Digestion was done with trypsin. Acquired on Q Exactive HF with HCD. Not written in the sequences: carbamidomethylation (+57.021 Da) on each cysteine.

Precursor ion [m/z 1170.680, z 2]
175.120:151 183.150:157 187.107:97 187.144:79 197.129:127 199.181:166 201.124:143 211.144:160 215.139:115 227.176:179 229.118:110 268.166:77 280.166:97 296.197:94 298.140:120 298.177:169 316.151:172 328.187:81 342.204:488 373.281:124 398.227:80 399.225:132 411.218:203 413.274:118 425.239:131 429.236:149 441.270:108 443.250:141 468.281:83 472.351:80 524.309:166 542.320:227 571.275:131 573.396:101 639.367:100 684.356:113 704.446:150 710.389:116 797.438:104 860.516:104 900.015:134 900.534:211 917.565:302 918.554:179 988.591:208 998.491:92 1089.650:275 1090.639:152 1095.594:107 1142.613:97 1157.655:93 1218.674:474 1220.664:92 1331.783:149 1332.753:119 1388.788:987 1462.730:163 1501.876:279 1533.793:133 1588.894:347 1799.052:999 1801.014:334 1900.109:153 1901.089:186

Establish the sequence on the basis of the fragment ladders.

Since the precursor at m/z 1170.680 has charge 2+, its neutral mass is 2339.345 Da.

From a start of water plus a proton (19.018), the y ions read from the C-terminal end:
y? 373.281: +354.263 = a gap of unknown composition
y? 472.351: +99.070 = V
y? 573.396: +101.045 = T
y? 704.446: +131.050 = M
y? 860.516: +156.070 = possibly G + V (order not shown)
y? 988.591: +128.075 = possibly K, or Q, or A + G (order not shown)
y? 1089.650: +101.059 = T
y? 1218.674: +129.024 = E
y? 1388.788: +170.114 = possibly A + V, or G + L/I (order not shown)
y? 1501.876: +113.088 = L/I
y? 1588.894: +87.018 = S
From: last y ion; to: whole peptide (MH+); difference: 751.46 = a gap of unknown composition

The b series goes from the N-terminus, and its starting value is a proton (1.007):
b2 227.176: +226.169 = a gap consistent with L/I + L/I
b3 342.204: +115.028 = D
b4 441.270: +99.066 = V
b5 542.320: +101.050 = T
b6 639.367: +97.047 = P

b 639.367 plus y 1588.894 differs from the neutral mass plus two protons by 113.10 = L/I

Reading, N- to C-terminus: (226.169 Da)DVTPLSL(170.114 Da)ET(128.075 Da)(156.070 Da)MTV(354.263 Da) (unresolved stretches are given as masses). Any L could be I.

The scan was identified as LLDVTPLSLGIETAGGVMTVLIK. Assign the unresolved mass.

- LL: calculated 226.168, observed 226.169
- GI: calculated 170.106, observed 170.114
- AG: calculated 128.059, observed 128.075
- GV: calculated 156.090, observed 156.070
- LIK: calculated 354.263, observed 354.263
Whole peptide: calculated 2339.339 Da, measured 2339.345.

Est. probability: 99%
Fragment matches: 183.150 = int PL-CO, 199.181 = a2, 201.124 = int VT, 211.144 = int PL, 227.176 = b2, 229.118 = int LD, 280.166 = int VTP-H2O, 298.140 = int DVT-H2O, 298.177 = int VTP, 316.151 = int DVT, 328.187 = int LDV, 342.204 = b3, 373.281 = y3, 399.225 = int TPLS, 413.274 = a4, 429.236 = int LDVT, 441.270 = b4, 468.281 = int PLSLG, 472.351 = y4, 524.309 = b5-H2O, 542.320 = b5, 573.396 = y5, 639.367 = b6, 704.446 = y6, 860.516 = y8, 900.015 = y18 2+, 900.534 = y9-NH3, 917.565 = y9, 988.591 = y10, 1089.650 = y11, 1218.674 = y12, 1331.783 = y13, 1388.788 = y14, 1501.876 = y15, 1588.894 = y16, 1799.052 = y18, 1900.109 = y19